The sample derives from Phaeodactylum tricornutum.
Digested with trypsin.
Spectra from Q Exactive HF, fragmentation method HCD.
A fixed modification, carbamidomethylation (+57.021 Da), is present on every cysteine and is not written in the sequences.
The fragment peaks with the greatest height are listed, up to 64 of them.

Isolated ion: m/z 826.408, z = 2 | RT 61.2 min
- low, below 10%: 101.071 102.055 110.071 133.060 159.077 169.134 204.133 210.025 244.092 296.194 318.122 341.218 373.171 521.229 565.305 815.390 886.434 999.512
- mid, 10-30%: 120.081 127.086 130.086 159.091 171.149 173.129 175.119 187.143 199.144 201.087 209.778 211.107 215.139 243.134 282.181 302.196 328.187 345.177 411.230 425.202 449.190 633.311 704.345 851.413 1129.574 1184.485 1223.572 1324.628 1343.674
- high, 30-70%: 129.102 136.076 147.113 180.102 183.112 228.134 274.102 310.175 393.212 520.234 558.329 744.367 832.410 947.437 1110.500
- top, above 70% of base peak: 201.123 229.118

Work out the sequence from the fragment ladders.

Given a precursor m/z of 826.408 and a charge of 2+, the neutral mass equals 1650.801 Da.

Reading from the C-terminal end, the y series starts at water plus a proton (19.018):
y1 175.119: +156.101 = R
y3 449.190: +274.071 = tentatively C(+57.02) + N, order unknown
y4 520.234: +71.044 = A
y5 633.311: +113.077 = L/I
y6 704.345: +71.034 = A
y7 832.410: +128.065 = Q
y8 947.437: +115.027 = D
y9 1110.500: +163.063 = Y
y10 1223.572: +113.072 = L/I
y11 1324.628: +101.056 = T
Subtracting the last y ion from MH+: 327.18 = residues not identified by this step

We read the b series from the N-terminus, starting from a proton (1.007):
b2 229.118: +228.111 = tentatively D + L/I, or E + V, or M + P, order unknown
b3 328.187: +99.069 = V

Reading, N- to C-terminus: [228.111]VTLYDQALA[274.071]R (unresolved stretches are given as masses). Read L as L or I.

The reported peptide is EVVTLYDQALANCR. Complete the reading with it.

228.111 = EV (calculated 228.111)
274.071 = NC(cam) (calculated 274.074)
The whole peptide comes to 1650.804 Da, against 1650.801 measured.

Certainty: high
Explained peaks: {"imm Q": 101.071, "a1": 102.055, "imm Y": 136.076, "internal VV-CO": 171.149, "y1": 175.119, "internal TL-CO": 187.143, "internal VV": 199.144, "a2": 201.123, "b2-H2O": 211.107, "internal TL": 215.139, "b2": 229.118, "internal DQ": 244.092, "b3-H2O": 310.175, "y2-NH3": 318.122, "b3": 328.187, "b4-H2O": 411.230, "y3": 449.190, "y4": 520.234, "y5": 633.311, "y6": 704.345, "y7-NH3": 815.390, "y7": 832.410, "y8": 947.437, "y9": 1110.500, "y10": 1223.572, "y11": 1324.628}